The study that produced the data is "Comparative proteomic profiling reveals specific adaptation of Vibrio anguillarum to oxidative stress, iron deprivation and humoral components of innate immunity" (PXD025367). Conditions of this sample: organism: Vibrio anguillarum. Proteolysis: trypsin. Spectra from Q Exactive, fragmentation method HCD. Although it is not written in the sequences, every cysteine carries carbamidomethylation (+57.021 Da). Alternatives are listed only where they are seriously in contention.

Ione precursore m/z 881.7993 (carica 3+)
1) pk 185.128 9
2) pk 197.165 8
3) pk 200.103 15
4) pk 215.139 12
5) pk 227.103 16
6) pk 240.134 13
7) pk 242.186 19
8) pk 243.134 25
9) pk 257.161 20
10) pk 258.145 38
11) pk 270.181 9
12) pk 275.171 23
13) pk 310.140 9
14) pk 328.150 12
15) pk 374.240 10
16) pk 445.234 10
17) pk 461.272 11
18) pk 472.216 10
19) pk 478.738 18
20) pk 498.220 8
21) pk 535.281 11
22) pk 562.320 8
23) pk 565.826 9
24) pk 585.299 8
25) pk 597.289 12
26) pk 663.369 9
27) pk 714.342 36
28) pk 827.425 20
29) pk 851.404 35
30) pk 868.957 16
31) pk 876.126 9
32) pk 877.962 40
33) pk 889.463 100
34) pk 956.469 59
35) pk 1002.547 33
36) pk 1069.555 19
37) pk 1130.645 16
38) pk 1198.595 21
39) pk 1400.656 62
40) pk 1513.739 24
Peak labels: 275.171: y2 | 374.240: y3 | 461.272: y4 | 562.320: y5 | 663.369: y6 | 889.463: y8 | 445.234: y8^2+ | 1002.547: y9 | 1130.645: y10 | 565.826: y10^2+ | 472.216: b4 | 585.299: b5 | 714.342: b6 | 827.425: b7 | 956.469: b8 | 478.738: b8^2+ | 1069.555: b9 | 535.281: b9^2+ | 1198.595: b10 | 1400.656: b12 | 1513.739: b13 | 877.962: b15^2+ | 257.161: y2-18 | 258.145: y2-17 | 868.957: b15-18^2+ | 876.126: p-17^3+ | 215.139: internal EL-28 | 227.103: internal PE | 242.186: internal IK | 243.134: internal EL | 310.140: internal PET-18 | 328.150: internal PET
Top candidate: RGEELELELESDIKLPETTSVQK, probability 99%
Elemental formula: C113H191N29O43; Calculated mass: 2642.3651 Da; Bond coverage: 16 of 22; Observed mass: 2642.376 Da; Stretches of unproven order: R1-E4, S11-D12, P16-E17, Q22-K23